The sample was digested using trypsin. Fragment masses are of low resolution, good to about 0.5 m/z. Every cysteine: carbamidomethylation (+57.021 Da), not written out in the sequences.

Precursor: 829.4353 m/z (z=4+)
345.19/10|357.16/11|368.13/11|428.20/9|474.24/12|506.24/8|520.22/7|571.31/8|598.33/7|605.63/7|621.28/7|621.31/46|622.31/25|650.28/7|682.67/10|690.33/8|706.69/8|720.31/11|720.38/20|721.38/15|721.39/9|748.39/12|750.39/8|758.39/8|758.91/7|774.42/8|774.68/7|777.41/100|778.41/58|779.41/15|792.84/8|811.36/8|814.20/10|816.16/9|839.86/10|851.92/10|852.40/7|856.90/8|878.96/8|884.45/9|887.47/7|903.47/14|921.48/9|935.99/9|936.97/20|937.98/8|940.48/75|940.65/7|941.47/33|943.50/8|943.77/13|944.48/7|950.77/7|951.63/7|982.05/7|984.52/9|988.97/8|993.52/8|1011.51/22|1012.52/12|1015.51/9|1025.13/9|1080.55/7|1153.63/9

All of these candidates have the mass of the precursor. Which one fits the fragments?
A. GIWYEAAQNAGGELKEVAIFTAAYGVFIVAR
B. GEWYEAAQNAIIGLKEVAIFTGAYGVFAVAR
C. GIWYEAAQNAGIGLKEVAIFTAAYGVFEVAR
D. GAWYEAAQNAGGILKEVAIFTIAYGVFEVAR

Best fit: C
b and y ions with a match: 8 for A, 6 for B, 16 for C and 10 for D.

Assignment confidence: confident, 99%
Fragment matches:
345.19 y3
357.16 b3
474.24 y4
506.24 y9^2
520.22 b4
621.31 y5
622.31 y5 13C
720.38 y6
777.41 y7
778.41 y7 13C
851.92 b16^2
935.99 y17^2
936.97 b18^2
940.48 y8
993.52 y9-H2O or b19^2
1011.51 y9
1012.52 y9 13C
1015.51 b9-H2O